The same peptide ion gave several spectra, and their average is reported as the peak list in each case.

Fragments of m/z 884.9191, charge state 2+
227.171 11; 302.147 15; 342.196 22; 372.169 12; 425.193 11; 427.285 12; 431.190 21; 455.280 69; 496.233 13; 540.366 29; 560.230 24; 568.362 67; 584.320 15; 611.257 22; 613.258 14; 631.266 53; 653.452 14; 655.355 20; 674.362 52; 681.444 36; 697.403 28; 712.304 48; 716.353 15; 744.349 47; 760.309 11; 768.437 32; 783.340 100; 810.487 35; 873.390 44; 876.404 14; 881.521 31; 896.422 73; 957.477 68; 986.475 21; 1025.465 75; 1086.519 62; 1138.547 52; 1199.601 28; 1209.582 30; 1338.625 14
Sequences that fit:
  GMLEEALEIATDADYK [confident, 99%]
PTMs: none
Formula: C76H121N17O29S
Matched intensity: 52%
Order not shown by the fragments: G1-L3, D14-K16
Interpreted peaks: b3 302.15, int. LEE 372.17, y3 425.19, b4 431.19, y4 496.23, b5 560.23, y5 611.26, b6-H2O 613.26, b6 631.27, y6 712.30, a7 716.35, b7 744.35, y7 783.34, b8 873.39, y8 896.42, b9 986.48, y9 1025.47, y10 1138.55, y11 1209.58, y12 1338.63

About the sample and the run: Taxon: Zea mays. Fragmentation technique: CID.